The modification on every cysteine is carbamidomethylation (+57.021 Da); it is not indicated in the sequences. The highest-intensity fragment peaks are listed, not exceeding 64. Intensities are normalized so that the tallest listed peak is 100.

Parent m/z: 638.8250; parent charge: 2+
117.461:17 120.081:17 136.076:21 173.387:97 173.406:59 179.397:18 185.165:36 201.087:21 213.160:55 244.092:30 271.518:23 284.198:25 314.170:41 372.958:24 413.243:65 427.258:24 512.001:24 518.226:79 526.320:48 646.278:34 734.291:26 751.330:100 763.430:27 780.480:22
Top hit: VLAELPASFDQS
Estimated probability: 0.90
PTMs: none | Mass error: +0.6 ppm | Backbone bonds with an ion: 4 of 11 | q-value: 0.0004 | Protein: Shikimate kinase (aroK3, A0A0D8FRL9) | Residues: 173-184 | Organism: Ferrimicrobium acidiphilum | Residues whose order the peaks leave open: V1-L2, P6-S12
Peak labels: 751.330 y7 | 518.226 int. PASFD | 413.243 b4 | 213.160 b2 | 526.320 b5 | 314.170 int. LAE | 185.165 a2 | 244.092 int. DQ | 763.430 b8-H2O | 734.291 y7-NH3 | 284.198 b3 | 427.258 int. LAEL | 201.087 int. AE | 120.081 immonium F

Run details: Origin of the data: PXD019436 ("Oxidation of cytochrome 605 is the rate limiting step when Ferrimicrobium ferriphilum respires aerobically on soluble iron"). The sample was taken from Ferrimicrobium acidiphilum DSM 19497. The sample: run type: fraction series; strain: DSM 19497; material: cells; fraction: basic reverse phase fraction 09. Enzyme: trypsin. Mass spectrometer: Orbitrap Fusion. Fragmentation method: HCD.